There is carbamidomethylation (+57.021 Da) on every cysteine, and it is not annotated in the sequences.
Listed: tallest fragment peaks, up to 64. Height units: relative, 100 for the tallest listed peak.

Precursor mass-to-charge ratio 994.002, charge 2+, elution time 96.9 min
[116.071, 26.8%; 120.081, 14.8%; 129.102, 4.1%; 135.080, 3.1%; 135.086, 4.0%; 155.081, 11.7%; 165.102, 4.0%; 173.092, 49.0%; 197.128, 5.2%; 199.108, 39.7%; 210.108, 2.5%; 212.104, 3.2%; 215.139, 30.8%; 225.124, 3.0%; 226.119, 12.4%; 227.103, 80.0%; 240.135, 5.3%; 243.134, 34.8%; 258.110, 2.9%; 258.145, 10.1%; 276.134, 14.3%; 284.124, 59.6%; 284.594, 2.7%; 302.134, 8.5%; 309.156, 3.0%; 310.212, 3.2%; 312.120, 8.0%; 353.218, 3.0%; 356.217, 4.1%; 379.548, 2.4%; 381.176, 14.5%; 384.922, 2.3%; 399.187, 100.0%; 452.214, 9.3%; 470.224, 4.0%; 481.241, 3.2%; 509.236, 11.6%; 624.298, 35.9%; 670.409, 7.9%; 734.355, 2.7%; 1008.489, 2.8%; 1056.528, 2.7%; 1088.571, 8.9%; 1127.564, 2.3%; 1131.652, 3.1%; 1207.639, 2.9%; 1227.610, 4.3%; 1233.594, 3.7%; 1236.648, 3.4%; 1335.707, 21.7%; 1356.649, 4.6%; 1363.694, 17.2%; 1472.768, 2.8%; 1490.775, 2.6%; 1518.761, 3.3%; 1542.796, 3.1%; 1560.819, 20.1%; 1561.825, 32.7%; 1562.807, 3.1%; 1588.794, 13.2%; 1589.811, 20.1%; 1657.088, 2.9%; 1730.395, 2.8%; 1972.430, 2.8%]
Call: ELIFQETARFQPGAPEGP
Certainty: very high, 99%
Formula: C90H135N23O28
Share of listed intensity explained: 75%
Bond coverage: 11 of 17
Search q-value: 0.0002
Source protein: Mitogen-activated protein kinase 3 (Mapk3, Q63844)
Neutral mass: 1985.989 Da
Residues the ladder does not order: E1-L2, F4-Q5, T7-R9, F10-Q11, P12-G13
Matched peaks: 116.071 y1, 120.081 F immonium, 155.081 y2-18, 173.092 y2, 199.108 internal PE-28, 215.139 a2, 225.124 b2-18, 226.119 internal QP, 227.103 internal PE, 243.134 b2, 258.110 internal QE, 276.134 internal FQ, 284.124 y3-18, 302.134 y3, 356.217 b3, 381.176 y4-18, 399.187 y4, 452.214 y5-18, 470.224 y5, 509.236 y6-18, 624.298 y7, 1088.571 b9, 1227.610 y12, 1335.707 a11, 1356.649 y13, 1363.694 b11

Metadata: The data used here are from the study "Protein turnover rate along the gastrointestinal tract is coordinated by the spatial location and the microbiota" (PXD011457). Source species: Mus musculus. Recorded for this sample: fraction: SAX fraction pH 11. Digestion protease: trypsin. Which fragmentation method? HCD.